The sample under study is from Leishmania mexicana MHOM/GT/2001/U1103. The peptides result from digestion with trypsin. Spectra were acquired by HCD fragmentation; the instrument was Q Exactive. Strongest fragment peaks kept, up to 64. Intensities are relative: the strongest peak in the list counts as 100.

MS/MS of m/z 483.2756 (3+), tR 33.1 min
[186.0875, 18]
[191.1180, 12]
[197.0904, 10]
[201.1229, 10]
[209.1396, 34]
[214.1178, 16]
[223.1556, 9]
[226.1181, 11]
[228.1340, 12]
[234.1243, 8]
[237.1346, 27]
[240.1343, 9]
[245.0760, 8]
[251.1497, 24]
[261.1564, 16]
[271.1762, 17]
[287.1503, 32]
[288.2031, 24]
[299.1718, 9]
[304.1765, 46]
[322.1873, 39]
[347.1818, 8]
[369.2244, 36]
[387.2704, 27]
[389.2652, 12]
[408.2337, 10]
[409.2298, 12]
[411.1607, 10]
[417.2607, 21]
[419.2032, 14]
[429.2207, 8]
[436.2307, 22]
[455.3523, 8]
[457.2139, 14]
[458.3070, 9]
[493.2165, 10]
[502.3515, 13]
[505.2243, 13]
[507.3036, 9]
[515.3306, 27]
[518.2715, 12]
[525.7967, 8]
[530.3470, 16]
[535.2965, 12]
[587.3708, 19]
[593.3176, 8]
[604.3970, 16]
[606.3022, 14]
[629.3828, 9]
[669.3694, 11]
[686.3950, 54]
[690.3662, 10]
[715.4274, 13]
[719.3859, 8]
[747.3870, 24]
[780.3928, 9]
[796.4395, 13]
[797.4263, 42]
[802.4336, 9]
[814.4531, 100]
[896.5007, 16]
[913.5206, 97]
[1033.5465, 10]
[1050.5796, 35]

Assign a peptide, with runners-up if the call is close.
VNALHVQGNGAVLR
Match confidence: 99%

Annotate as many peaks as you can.
288.2031 [y2]; 387.2704 [y3]; 458.3070 [y4]; 515.3306 [y5]; 686.3950 [y7]; 814.4531 [y8]; 913.5206 [y9]; 1050.5796 [y10]; 525.7967 [y10^2]; 214.1178 [b2]; 535.2965 [b5]; 271.1762 [y2-NH3]; 669.3694 [y7-NH3]; 797.4263 [y8-NH3]; 896.5007 [y9-NH3]; 1033.5465 [y10-NH3]; 197.0904 [b2-NH3]; 518.2715 [b5-NH3]; 507.3036 [a5]; 186.0875 [int(NA)]; 209.1396 [int(HV-CO)]; 223.1556 [int(LH-CO)]; 228.1340 [int(VQ)]; 237.1346 [int(HV)]; 251.1497 [int(LH)]; 299.1718 [int(NAL)]; 322.1873 [int(ALH)]; 436.2307 [int(NALH)]

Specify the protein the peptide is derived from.
Right handed beta helix domain-containing protein (LMXM_08_29_2710, E9ALF3), residues 157 to 170.

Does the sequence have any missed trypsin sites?
Zero.

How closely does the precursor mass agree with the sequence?
Theory gives m/z 483.2758; the error is then -0.4 ppm.

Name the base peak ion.
The peak at m/z 814.4531 is the ion y8, which here means the last 8 residues (QGNGAVLR), charge 1+.